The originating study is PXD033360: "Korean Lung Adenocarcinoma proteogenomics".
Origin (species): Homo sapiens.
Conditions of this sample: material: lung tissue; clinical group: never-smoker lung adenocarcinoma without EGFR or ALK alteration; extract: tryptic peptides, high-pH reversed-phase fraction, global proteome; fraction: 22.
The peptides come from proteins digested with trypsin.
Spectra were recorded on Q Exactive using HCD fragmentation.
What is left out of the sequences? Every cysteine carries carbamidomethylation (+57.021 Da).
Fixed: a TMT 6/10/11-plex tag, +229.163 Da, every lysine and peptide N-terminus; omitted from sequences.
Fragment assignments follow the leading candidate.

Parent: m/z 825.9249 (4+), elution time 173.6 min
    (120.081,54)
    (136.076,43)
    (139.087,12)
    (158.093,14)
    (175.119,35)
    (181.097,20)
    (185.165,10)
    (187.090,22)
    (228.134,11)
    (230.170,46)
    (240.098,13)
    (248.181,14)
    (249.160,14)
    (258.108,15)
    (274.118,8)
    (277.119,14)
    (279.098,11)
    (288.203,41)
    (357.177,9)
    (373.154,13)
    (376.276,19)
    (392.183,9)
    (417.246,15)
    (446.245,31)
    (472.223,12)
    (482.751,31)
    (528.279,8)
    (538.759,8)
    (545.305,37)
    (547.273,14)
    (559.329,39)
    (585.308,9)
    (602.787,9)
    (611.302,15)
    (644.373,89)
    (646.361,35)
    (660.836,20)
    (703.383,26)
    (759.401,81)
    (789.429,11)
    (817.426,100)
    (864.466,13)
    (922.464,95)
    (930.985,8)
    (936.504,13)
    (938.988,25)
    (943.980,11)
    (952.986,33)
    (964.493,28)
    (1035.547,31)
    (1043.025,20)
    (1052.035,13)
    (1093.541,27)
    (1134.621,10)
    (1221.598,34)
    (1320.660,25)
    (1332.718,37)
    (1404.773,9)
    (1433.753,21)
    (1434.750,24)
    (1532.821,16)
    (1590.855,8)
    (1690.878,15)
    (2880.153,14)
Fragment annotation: 120.081 -> F immonium | 136.076 -> Y immonium | 158.093 -> y1-NH3 | 175.119 -> y1 | 228.134 -> internal QV | 230.170 -> intact tag | 240.098 -> internal EQ-H2O | 258.108 -> internal EQ | 277.119 -> internal FE | 279.098 -> internal YD | 288.203 -> y2 | 357.177 -> internal EQV | 392.183 -> internal LYD | 417.246 -> y3 | 446.245 -> b2 | 528.279 -> y4-NH3 | 545.305 -> y4 | 559.329 -> b3 | 644.373 -> y5 | 646.361 -> b4 | 703.383 -> b5 | 759.401 -> y6 | 789.429 -> a6 | 817.426 -> b6 | 922.464 -> y7 | 936.504 -> a7 | 964.493 -> b7 | 1035.547 -> y8 | 1093.541 -> b8 | 1134.621 -> y9 | 1221.598 -> b9 | 1320.660 -> b10 | 1332.718 -> y11 | 1433.753 -> b11 | 1434.750 -> b11 iso1 | 1532.821 -> b12
Peptide matches: {"SELSGNFEQVIVGMM[Oxidation]TPTVLYDVQELR": 0.50, "SELSGNFEQVIVGM[Oxidation]MTPTVLYDVQELR": 0.45}
Species: Homo sapiens | Measured neutral mass: 3299.670 Da